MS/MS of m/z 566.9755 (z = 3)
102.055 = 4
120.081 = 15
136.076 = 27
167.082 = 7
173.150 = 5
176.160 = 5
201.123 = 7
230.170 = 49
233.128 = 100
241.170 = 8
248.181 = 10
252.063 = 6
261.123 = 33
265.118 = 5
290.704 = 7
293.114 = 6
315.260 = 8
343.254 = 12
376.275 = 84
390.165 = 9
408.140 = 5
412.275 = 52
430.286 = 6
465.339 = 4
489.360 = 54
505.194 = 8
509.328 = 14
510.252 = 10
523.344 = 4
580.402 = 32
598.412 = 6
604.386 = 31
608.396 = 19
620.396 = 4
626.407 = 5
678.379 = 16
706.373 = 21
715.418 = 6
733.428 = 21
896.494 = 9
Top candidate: [TMT6plex]-IS[Phospho]PVPYEDLK[TMT6plex]
Confidence: 99%
Not ruled out: nothing close
Modified residues: a TMT 6/10/11-plex tag on the N-terminus, phosphorylation on S2 and a TMT 6/10/11-plex tag on K10 | Error: -0.0 ppm | Bonds covered: 8 of 9 | Organism: Homo sapiens | Precursor neutral mass: 1697.905 Da | Order not shown by the fragments: P3-V4
Interpreted peaks: 233.128: int. PY-CO, 376.275: y1, 489.360: y2, 412.275: b2-H3PO4, 230.170: cleaved tag, 261.123: int. PY, 604.386: y3, 136.076: immonium Y, 733.428: y4, 706.373: b4, 608.396: b4-H3PO4, 678.379: a4, 509.328: b3-H3PO4, 343.254: b1, 510.252: b2, 390.165: int. PYE, 896.494: y5, 315.260: a1, 505.194: int. PYED, 715.418: y4-H2O, 293.114: int. YE, 408.140: int. YED, 265.118: int. YE-CO, 102.055: immonium E

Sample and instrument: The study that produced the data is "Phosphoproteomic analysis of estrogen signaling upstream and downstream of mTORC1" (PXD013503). This one is from Homo sapiens. Conditions of this sample: strain: MCF-7; material: cells; mixed conditions: estrogen; estrogen plus rapamycin. The measurements were made on Q Exactive.